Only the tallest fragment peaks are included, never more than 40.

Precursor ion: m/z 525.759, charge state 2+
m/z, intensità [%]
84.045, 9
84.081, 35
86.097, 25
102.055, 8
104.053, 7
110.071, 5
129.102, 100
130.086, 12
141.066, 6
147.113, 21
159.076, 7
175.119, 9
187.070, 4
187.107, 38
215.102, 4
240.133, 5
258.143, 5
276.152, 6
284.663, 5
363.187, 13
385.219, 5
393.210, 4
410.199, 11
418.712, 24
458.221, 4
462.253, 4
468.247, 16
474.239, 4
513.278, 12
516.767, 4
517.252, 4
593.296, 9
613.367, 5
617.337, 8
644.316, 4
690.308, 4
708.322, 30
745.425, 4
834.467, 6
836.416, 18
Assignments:
147.113: y1 +K
276.152: y2 +E
363.187: y3 +S
462.253: y4 +V
593.296: y5 +M
708.322: y6 +D
836.416: y7 +K
418.712: y7++
468.247: y8++ +V
215.102: b2 +DV
458.221: b4 +KD
129.102: y1-H2O
130.086: y1-NH3
258.143: y2-H2O
690.308: y6-H2O
410.199: y7-NH3++
187.107: a2
517.252: prec-NH3++
474.239: internal-VKDM
84.045: imm. E-H2O
84.081: imm. K-NH3
102.055: imm. E
104.053: imm. M
Candidates, best first: {"DVKDMVSEK": "99%"}
Modified residues: none | Matched intensity: 77% | Bond coverage: 8 of 8 | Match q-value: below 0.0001 | Neutral mass: 1049.503 Da | Residues the ladder does not order: none

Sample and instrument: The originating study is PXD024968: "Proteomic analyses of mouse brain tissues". Taxonomy: Mus musculus. Proteins were subjected to digestion with trypsin. MS/MS on Q Exactive HF, fragmentation by HCD.